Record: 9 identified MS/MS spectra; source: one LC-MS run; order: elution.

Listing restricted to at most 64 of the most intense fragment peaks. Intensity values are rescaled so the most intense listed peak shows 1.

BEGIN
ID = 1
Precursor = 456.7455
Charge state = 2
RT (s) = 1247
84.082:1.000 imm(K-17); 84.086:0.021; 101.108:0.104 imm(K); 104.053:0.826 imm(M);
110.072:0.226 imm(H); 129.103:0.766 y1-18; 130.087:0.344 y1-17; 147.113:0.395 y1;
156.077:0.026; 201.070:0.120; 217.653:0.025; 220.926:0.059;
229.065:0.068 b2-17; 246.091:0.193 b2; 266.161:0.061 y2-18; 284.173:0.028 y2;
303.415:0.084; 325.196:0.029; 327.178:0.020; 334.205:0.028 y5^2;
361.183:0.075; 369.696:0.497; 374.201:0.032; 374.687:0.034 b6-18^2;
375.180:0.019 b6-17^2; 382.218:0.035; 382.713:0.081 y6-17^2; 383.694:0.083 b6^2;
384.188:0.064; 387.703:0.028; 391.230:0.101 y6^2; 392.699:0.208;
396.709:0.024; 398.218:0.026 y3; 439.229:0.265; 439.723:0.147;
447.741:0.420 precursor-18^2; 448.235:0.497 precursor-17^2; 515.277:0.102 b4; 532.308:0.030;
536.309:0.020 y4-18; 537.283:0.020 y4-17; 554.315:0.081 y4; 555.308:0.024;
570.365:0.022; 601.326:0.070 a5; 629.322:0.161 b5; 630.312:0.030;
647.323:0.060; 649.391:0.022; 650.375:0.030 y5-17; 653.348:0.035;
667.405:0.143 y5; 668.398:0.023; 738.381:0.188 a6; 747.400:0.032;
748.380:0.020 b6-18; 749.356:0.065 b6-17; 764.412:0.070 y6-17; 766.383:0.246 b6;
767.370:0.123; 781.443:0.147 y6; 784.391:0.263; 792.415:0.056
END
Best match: MNLRNHK (firm, 99%)
Formula: C37H65N15O10S
Theoretical neutral mass: 911.4760 Da
Precursor error: +0.5 ppm
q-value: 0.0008
Order not fixed by the main ion series: none

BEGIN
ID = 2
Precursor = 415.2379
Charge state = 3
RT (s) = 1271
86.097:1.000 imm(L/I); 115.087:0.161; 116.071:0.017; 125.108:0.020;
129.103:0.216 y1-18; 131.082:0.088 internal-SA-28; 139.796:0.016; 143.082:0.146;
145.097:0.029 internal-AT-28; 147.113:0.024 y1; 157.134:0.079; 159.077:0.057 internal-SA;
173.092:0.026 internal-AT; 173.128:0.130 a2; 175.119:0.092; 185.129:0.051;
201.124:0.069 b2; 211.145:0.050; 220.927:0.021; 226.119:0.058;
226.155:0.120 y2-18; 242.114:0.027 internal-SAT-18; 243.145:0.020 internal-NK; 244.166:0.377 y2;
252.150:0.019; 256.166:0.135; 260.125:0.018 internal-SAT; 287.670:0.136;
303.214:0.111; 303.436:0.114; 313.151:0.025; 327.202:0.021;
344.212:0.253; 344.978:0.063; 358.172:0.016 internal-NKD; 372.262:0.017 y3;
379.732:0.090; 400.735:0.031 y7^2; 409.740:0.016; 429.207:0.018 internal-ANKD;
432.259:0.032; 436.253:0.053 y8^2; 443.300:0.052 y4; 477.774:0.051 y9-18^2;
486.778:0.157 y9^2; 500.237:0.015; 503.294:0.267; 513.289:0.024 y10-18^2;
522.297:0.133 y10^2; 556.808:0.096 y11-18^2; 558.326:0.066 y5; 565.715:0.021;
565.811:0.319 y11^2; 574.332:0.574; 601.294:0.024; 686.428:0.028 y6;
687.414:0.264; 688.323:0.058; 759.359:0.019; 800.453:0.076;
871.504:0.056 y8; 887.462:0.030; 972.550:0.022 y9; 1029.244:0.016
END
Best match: LSATANKDAKPK (firm, 99%)
Formula: C53H94N16O18
Theoretical neutral mass: 1242.6932 Da
Precursor error: -1.1 ppm
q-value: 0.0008
Order not fixed by the main ion series: none
Another precursor seems to contribute: AALAAEKR (2+, m/z 415.25): b2 143.082, y1 175.119, b3 256.166, y2 303.214, b4 327.202, y3 432.259, y4 503.294, y5 574.332, y6 687.414

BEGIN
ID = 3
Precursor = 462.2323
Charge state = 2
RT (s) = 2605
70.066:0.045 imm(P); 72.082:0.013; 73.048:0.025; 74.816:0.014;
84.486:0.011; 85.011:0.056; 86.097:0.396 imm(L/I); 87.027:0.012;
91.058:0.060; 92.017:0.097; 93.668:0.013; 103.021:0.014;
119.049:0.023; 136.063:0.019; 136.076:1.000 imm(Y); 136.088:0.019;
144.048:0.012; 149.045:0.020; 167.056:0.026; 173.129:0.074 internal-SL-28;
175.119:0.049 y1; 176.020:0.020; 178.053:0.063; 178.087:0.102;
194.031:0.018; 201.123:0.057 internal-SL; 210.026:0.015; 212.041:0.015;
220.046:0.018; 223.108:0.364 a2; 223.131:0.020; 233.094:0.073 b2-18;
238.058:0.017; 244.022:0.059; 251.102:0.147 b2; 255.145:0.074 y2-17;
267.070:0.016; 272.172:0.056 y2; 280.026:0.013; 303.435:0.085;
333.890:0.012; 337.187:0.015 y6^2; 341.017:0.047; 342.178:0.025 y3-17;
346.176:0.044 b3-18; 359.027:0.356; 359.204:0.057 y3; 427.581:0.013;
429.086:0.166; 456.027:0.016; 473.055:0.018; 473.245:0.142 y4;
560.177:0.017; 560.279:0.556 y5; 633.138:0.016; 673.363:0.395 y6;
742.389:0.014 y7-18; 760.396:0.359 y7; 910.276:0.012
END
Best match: YSLSNSPR (firm, 99%)
Formula: C39H62N12O14
Theoretical neutral mass: 922.4508 Da
Precursor error: -0.9 ppm
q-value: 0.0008
Order not fixed by the main ion series: none

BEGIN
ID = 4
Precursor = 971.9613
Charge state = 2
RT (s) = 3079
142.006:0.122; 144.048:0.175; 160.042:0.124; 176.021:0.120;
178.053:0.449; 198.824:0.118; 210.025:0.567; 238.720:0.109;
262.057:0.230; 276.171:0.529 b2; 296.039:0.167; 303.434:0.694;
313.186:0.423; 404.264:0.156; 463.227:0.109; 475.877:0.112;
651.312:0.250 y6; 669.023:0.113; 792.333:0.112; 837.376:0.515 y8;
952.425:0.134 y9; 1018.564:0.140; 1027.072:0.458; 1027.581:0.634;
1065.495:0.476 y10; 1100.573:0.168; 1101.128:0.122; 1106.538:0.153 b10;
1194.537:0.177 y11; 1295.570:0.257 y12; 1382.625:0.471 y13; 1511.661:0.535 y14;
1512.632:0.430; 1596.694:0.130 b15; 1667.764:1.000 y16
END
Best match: FKGVESTELDADC[+57.0215]GSSIK (firm, 99%)
Formula: C81H131N21O32S
Theoretical neutral mass: 1941.8990 Da
Precursor error: +4.7 ppm
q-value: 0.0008
Order not fixed by the main ion series: F1-K2, G3-V4, A11-D12, C13-S15, S16-K18

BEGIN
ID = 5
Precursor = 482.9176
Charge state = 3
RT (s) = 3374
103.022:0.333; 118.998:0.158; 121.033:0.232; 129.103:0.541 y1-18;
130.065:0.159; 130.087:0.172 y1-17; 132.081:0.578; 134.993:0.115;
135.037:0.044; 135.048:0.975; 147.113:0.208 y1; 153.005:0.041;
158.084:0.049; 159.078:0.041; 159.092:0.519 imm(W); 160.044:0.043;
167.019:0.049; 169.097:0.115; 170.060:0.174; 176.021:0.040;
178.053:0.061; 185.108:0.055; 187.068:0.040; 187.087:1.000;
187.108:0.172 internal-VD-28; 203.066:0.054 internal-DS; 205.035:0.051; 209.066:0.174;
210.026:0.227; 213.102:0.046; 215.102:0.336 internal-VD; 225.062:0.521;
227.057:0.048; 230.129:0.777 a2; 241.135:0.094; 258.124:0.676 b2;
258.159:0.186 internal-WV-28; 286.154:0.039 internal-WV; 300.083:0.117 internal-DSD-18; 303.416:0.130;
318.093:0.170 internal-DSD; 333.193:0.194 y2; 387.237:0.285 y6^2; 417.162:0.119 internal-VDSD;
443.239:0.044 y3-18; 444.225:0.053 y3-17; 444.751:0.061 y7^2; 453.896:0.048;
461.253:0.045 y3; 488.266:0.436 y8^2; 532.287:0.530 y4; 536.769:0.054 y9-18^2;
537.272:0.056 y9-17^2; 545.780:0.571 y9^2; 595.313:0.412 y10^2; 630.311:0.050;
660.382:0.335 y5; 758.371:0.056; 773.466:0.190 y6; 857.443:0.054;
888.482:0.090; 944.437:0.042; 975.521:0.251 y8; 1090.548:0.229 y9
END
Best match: AWVDSDLKAQWK (firm, 99%)
Formula: C67H99N17O19
Theoretical neutral mass: 1445.7303 Da
Precursor error: +0.5 ppm
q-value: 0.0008
Order not fixed by the main ion series: A1-W2

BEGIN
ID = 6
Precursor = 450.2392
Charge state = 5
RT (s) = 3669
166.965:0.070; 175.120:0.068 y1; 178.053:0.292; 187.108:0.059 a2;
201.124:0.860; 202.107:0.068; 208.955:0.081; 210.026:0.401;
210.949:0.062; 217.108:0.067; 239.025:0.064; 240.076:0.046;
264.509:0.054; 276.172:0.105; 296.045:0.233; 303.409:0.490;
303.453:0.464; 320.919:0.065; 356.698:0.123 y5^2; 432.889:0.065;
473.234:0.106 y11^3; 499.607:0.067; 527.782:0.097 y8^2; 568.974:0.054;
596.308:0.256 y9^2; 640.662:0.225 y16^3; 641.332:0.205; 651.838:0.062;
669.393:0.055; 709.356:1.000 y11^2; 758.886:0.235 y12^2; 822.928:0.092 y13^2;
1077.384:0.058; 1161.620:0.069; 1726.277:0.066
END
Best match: VDLGAFKVPEHLNDAYFRR (good, 90%)
Formula: C103H155N29O28
Theoretical neutral mass: 2246.1596 Da
Precursor error: -0.0 ppm
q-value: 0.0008
Order not fixed by the main ion series: V1-L3, G4-F6, P9-E10, L12-D14, A15-R18

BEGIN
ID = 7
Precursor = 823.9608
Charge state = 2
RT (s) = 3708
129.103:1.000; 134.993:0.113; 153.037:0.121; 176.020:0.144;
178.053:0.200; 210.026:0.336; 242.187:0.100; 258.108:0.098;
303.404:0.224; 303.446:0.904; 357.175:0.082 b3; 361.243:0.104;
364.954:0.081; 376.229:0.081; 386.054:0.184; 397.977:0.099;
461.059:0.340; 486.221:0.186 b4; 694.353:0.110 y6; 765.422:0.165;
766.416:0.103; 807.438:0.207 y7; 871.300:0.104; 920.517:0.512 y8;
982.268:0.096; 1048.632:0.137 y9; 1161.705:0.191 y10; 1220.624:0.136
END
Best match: LDQELKIIGEYGLR (good, 90%)
Formula: C74H123N19O23
Theoretical neutral mass: 1645.9039 Da
Precursor error: +1.9 ppm
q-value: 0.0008
Order not fixed by the main ion series: L1-Q3, G9-R14

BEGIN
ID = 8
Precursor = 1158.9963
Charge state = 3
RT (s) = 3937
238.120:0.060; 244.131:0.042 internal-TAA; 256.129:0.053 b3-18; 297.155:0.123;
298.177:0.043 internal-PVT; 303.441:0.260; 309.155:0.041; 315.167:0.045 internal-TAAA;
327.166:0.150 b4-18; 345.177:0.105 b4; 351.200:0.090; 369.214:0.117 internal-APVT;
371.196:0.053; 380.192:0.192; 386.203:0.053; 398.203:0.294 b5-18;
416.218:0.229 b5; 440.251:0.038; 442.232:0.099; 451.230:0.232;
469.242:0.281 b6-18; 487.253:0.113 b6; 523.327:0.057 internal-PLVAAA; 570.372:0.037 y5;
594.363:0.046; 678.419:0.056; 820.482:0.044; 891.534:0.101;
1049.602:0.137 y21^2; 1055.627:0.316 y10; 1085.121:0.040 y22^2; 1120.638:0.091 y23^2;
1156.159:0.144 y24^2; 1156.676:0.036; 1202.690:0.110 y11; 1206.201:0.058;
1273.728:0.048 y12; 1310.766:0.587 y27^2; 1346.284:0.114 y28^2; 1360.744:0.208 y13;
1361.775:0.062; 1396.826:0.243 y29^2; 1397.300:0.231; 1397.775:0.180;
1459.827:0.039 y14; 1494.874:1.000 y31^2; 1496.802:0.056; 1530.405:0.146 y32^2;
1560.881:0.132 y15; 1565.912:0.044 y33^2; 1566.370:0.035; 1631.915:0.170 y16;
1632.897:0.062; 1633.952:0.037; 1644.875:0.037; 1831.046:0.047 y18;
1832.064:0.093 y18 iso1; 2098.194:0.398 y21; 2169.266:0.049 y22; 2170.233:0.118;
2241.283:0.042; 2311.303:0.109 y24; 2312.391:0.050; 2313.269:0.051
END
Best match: ATTAAAPVTAPLVAAAPVAAKATVSAFPVTSTPVKAR (firm, 99%)
Formula: C157H264N42O46
Theoretical neutral mass: 3473.9610 Da
Precursor error: +1.7 ppm
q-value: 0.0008
Order not fixed by the main ion series: A1-A4, P7-V8, P11-V13, P17-A19, A20-K21, P28-T32, P33-R37

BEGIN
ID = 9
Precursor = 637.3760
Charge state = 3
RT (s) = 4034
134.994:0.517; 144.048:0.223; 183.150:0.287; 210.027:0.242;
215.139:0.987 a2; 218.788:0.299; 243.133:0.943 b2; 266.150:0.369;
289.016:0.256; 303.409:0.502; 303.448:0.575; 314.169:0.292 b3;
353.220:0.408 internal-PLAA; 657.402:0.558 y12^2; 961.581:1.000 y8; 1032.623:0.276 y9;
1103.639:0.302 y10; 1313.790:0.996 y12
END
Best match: LEAPSVPLAAPTLSLFKR (good, 90%)
Formula: C89H148N22O24
Theoretical neutral mass: 1909.1037 Da
Precursor error: +1.3 ppm
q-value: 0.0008
Order not fixed by the main ion series: L1-E2, P4-V6, P7-L8, P11-R18

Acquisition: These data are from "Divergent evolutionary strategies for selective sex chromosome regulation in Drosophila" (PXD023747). Organism of origin: Drosophila virilis. The study asks how the dosage compensation complex selects X-chromosome binding sites in Drosophila virilis compared with D. melanogaster. FLAG-tagged virilis MSL2 was affinity-purified and its interacting proteins identified by label-free mass spectrometry against FLAG-only control pull-downs, with 4 biological replicates each. Experimental condition: treatment: FLAG pull-down of MSL2vir-FLAG; extract: anti-FLAG affinity purification, on-bead tryptic digest. The digesting enzyme was trypsin. The mass spectrometer used was Q Exactive HF, with HCD as the fragmentation method.